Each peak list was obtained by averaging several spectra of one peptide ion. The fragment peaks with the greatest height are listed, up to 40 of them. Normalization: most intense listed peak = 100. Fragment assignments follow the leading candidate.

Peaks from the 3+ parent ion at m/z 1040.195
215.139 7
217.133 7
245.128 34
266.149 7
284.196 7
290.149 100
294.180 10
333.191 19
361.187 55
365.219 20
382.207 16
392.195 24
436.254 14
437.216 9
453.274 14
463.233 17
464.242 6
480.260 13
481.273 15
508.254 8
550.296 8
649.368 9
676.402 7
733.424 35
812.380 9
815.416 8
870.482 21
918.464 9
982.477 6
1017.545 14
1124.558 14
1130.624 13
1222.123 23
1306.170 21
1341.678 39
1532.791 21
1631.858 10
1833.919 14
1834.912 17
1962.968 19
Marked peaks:
| m/z | ion |
|---|---|
| 294.180 | y2 |
| 365.219 | y3 |
| 676.402 | y6 |
| 733.424 | y7 |
| 870.482 | y8 |
| 1017.545 | y9 |
| 1130.624 | y10 |
| 1532.791 | y14 |
| 1631.858 | y15 |
| 1833.919 | y17 |
| 1962.968 | y18 |
| 1306.170 | y25(2+) |
| 290.149 | b3 |
| 361.187 | b4 |
| 508.254 | b5 |
| 333.191 | a4 |
| 480.260 | a5 |
| 215.139 | TL internal |
| 217.133 | FP-CO internal |
| 245.128 | FP internal |
| 266.149 | PAP internal |
| 382.207 | PVAN internal |
| 436.254 | PAPVA internal |
| 437.216 | AFAF internal |
| 463.233 | FAFP internal |
| 481.273 | PVANV internal |
| 550.296 | PAPVAN internal |
| 464.242 | FAFP internal M+1 |
| 1834.912 | y17 M+1 |
Peptide call: AAFAFPAPVANVESDVGCLELFHGPTLAFK, high, 90%
Chemical formula: C146H216N34O40S
Calculated monoisotopic mass: 3117.5634 Da
Explained intensity: 78%
Bond coverage: 14 of 29

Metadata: The specimen is from Escherichia coli. Tandem mass spectra were obtained by HCD.